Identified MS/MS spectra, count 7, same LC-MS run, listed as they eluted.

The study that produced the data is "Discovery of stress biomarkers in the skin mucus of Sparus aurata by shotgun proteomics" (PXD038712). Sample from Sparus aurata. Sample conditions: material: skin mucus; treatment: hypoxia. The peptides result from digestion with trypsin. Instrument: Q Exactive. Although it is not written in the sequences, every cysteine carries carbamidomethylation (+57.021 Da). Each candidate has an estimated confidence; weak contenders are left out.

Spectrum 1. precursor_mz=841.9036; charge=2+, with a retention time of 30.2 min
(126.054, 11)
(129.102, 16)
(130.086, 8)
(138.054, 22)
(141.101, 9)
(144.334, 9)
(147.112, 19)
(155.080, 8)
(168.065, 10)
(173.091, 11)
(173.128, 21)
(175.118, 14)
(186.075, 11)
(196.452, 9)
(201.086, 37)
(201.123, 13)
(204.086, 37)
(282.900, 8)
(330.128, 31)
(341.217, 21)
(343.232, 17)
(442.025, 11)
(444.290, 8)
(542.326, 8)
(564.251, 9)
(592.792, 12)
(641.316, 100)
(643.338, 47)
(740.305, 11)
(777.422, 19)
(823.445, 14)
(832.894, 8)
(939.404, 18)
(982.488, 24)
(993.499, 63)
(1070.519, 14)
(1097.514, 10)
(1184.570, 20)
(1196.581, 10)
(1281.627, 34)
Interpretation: SINGDVDPNQPPNTSK
Estimated confidence: fairly high, 90%
PTMs: none
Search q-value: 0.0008
Stretches of unproven order: S1-I2, N3-D5, P8-Q10, P11-S15
What each peak is:
- 147.112: y1
- 643.338: y6
- 982.488: y9
- 1097.514: y10
- 1196.581: y11
- 201.123: b2
- 129.102: y1-H2O
- 130.086: y1-NH3
- 173.128: a2
- 832.894: parent-H2O++
- 330.128: internal DVD

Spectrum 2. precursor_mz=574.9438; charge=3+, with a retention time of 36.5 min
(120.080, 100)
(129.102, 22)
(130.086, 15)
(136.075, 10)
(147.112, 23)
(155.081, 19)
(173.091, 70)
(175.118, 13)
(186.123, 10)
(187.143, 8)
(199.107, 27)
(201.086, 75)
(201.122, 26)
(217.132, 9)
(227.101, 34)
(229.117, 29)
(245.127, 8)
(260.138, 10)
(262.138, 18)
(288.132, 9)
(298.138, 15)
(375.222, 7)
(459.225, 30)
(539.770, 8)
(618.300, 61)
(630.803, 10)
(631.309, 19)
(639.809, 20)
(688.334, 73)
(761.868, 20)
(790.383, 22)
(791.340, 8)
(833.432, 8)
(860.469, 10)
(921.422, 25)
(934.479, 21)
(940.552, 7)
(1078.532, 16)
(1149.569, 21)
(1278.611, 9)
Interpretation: AEFPEAGSTSKNELDK
Estimated confidence: high, 99%
PTMs: none
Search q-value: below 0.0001
Stretches of unproven order: A1-E2, G7-S8, S10-K11, N12-E13
What each peak is:
- 147.112: y1
- 262.138: y2
- 375.222: y3
- 618.300: y5
- 833.432: y7
- 934.479: y8
- 1078.532: y10
- 539.770: y10++
- 1149.569: y11
- 1278.611: y12
- 639.809: y12++
- 688.334: y13++
- 761.868: y14++
- 201.086: b2
- 129.102: y1-H2O
- 130.086: y1-NH3
- 459.225: y8-NH3++
- 630.803: y12-H2O++
- 173.091: a2
- 199.107: internal PE-CO
- 201.122: internal LD-CO
- 217.132: internal FP-CO
- 227.101: internal PE
- 229.117: internal LD
- 245.127: internal FP
- 298.138: internal PEA
- 120.080: imm F

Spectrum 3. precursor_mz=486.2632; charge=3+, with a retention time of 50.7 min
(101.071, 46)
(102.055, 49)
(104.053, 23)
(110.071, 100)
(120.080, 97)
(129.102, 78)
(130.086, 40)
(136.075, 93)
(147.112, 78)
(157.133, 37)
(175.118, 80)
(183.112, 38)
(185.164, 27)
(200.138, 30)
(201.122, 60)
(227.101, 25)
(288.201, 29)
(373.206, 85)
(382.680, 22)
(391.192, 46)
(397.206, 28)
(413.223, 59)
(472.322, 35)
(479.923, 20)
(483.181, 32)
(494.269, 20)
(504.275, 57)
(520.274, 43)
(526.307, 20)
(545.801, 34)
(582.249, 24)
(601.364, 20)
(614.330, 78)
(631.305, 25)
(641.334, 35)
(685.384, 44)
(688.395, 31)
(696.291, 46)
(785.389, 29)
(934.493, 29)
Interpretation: RAGQLDQSEALLR
Estimated confidence: fairly high, 90%
PTMs: none
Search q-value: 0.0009
Stretches of unproven order: R1-Q4, A10-L11
What each peak is:
- 175.118: y1
- 288.201: y2
- 472.322: y4
- 601.364: y5
- 688.395: y6
- 413.223: b4
- 526.307: b5
- 641.334: b6
- 101.071: imm Q
- 102.055: imm E
Probable co-eluting peptide: TEHDVNIQFPEK [z=3] - y1 147.112, y3 373.206, b4 483.181, y4 520.274, b5 582.249, b6 696.291

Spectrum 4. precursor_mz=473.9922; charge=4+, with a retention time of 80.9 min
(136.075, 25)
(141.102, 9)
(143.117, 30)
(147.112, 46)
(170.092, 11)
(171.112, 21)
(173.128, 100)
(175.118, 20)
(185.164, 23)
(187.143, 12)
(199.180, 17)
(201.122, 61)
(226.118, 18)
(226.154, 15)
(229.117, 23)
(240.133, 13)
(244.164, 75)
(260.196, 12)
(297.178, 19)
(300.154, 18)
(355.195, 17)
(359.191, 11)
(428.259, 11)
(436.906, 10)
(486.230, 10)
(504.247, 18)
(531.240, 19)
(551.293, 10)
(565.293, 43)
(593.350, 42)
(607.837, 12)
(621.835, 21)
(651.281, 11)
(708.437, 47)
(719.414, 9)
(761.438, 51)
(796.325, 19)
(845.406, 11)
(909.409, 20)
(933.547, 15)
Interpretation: KEASDLLRSELM[Oxidation]MEPK
Estimated confidence: fairly high, 90%
PTMs: oxidation on M12
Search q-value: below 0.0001
Stretches of unproven order: K1-D5, L6-E10, M13-E14
What each peak is:
- 147.112: y1
- 244.164: y2
- 504.247: y4
- 651.281: y5
- 531.240: b5
- 565.293: b10++
- 621.835: b11++
- 226.154: y2-H2O
- 355.195: y3-H2O
- 240.133: b2-H2O

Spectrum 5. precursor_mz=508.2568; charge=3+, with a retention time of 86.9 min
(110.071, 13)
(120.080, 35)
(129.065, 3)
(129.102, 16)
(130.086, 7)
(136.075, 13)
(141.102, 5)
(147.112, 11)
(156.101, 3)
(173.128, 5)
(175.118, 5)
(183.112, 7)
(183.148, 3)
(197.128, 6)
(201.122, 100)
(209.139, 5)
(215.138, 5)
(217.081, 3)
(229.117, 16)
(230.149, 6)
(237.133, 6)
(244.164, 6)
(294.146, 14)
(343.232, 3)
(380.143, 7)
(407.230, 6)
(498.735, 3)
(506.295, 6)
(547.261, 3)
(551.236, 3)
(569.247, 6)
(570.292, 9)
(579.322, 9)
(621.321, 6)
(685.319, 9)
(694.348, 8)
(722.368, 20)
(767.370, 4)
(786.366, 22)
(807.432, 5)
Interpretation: HVMNSFLDFREK
Estimated confidence: fairly high, 90%
PTMs: none
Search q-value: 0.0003
Stretches of unproven order: H1-V2, M3-S5, F9-E11
What each peak is:
- 147.112: y1
- 579.322: y4
- 694.348: y5
- 807.432: y6
- 237.133: b2
- 569.247: b5
- 129.102: y1-H2O
- 130.086: y1-NH3
- 551.236: b5-H2O
- 209.139: a2
- 110.071: imm H
- 120.080: imm F

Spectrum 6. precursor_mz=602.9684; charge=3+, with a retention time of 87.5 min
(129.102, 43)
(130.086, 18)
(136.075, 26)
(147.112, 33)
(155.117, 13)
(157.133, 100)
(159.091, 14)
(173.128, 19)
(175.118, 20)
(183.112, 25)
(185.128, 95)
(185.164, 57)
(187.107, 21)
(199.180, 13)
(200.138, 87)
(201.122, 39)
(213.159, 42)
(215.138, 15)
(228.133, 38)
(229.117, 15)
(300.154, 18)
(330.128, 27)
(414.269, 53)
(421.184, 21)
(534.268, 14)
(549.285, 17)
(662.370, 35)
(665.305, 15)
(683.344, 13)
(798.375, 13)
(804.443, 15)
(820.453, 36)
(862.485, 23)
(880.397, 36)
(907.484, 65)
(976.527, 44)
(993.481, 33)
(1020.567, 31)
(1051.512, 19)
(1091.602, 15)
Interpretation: AIDVDIEGPDVNIDGHK
Estimated confidence: fairly high, 90%
PTMs: none
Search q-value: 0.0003
Stretches of unproven order: A1-I2, V4-E7, G8-V11, N12-H16
What each peak is:
- 147.112: y1
- 683.344: y6
- 1051.512: y10
- 185.128: b2
- 300.154: b3
- 129.102: y1-H2O
- 130.086: y1-NH3
- 157.133: a2
- 330.128: internal DVD

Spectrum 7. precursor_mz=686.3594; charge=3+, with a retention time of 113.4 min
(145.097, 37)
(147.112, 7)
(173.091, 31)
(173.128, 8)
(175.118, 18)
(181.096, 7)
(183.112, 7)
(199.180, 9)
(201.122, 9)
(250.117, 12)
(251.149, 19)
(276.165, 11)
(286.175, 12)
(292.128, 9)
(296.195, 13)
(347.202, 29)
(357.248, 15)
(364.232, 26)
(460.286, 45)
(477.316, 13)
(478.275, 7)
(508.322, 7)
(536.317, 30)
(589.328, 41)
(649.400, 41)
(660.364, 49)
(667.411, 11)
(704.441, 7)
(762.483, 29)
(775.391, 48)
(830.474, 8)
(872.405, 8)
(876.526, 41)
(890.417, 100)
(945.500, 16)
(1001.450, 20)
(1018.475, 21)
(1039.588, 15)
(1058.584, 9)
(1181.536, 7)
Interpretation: TAIIHLINYQDDAELATR
Estimated confidence: high, 99%
PTMs: none
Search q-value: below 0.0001
Stretches of unproven order: T1-A2, I4-H5
What each peak is:
- 175.118: y1
- 276.165: y2
- 347.202: y3
- 460.286: y4
- 589.328: y5
- 660.364: y6
- 775.391: y7
- 890.417: y8
- 1018.475: y9
- 1181.536: y10
- 173.091: b2
- 286.175: b3
- 536.317: b5
- 649.400: b6
- 762.483: b7
- 876.526: b8
- 1039.588: b9
- 872.405: y8-H2O
- 1001.450: y9-NH3
- 145.097: a2
- 508.322: a5
- 251.149: internal IH
- 292.128: internal YQ
- 364.232: internal IIH
- 477.316: internal IIHL
- 478.275: internal HLIN